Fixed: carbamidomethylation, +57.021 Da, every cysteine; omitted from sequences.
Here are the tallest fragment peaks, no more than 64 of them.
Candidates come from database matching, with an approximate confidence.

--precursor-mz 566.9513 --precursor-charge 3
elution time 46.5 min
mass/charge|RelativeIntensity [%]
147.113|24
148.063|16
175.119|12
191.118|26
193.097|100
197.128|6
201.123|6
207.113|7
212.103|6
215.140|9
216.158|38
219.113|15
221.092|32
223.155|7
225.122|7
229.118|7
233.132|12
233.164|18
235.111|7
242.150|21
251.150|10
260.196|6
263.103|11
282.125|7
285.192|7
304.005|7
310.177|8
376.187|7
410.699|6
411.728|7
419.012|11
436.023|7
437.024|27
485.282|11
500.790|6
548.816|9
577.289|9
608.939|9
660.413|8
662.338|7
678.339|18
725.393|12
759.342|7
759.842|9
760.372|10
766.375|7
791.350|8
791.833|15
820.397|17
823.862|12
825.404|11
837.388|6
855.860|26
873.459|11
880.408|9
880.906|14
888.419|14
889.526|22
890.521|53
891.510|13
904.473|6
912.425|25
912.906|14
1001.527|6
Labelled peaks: 175.119 (y1 +R); 888.419 (y8); 229.118 (b2 +VE); 201.123 (a2)
Candidates, best first: {"VEAVGNQIGEAVDNQR": "low"}

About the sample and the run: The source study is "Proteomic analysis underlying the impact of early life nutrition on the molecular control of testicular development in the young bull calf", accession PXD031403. The sample derives from Bos taurus. Recorded for this sample: material: testes parenchyma. The proteins underwent trypsin digestion. Fragmentation was carried out by HCD, with Q Exactive as the instrument.